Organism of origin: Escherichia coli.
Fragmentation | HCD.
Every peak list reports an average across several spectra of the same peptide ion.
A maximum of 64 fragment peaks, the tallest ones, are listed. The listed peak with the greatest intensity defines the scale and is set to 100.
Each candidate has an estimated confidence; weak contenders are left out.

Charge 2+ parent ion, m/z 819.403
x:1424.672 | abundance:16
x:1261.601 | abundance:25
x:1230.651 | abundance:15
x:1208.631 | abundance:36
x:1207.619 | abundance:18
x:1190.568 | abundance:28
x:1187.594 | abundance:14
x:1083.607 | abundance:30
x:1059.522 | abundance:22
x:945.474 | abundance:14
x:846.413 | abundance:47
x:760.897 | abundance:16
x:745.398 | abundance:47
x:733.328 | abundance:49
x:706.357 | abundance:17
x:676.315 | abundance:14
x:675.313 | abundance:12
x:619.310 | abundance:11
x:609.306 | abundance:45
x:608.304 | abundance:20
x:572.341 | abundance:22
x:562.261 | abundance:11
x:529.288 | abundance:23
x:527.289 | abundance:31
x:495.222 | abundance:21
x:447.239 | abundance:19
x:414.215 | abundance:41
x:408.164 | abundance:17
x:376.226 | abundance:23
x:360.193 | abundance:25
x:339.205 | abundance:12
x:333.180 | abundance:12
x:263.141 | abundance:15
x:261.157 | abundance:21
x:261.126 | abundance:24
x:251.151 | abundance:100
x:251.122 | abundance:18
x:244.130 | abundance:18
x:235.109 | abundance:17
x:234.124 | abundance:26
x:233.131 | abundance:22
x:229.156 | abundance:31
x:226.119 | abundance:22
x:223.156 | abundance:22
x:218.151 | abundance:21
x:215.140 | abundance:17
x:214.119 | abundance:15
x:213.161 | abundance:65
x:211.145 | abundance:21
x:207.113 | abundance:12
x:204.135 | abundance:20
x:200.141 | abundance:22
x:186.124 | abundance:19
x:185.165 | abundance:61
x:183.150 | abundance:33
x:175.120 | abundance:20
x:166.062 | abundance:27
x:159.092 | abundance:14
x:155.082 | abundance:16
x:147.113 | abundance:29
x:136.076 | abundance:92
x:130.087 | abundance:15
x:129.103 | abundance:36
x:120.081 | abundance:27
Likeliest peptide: VLYAMN(deam)VLGNDWNK
P(correct): 99%
Not ruled out: nothing close
Modifications: deamidation on N6 | Monoisotopic mass: 1636.7919 Da | Matched intensity: 34% | Source protein: DNA gyrase subunit A (gyrA, P0AES4) | Location: 48-61 | Protein's organism: Escherichia coli | Residues whose order the peaks leave open: V1-L2, A4-N6
Peak labels: 136.076 immonium Y, 213.161 b2, 185.165 a2, 733.328 y6, 846.413 y7, 129.103 y1-H2O, 147.113 y1, 376.226 b3, 1059.522 b10-NH3, 261.157 y2, 447.239 y3, 244.130 y2-NH3, 130.087 y1-NH3, 159.092 immonium W, 945.474 y8, 676.315 y5, 675.313 b6-H2O, 562.261 y4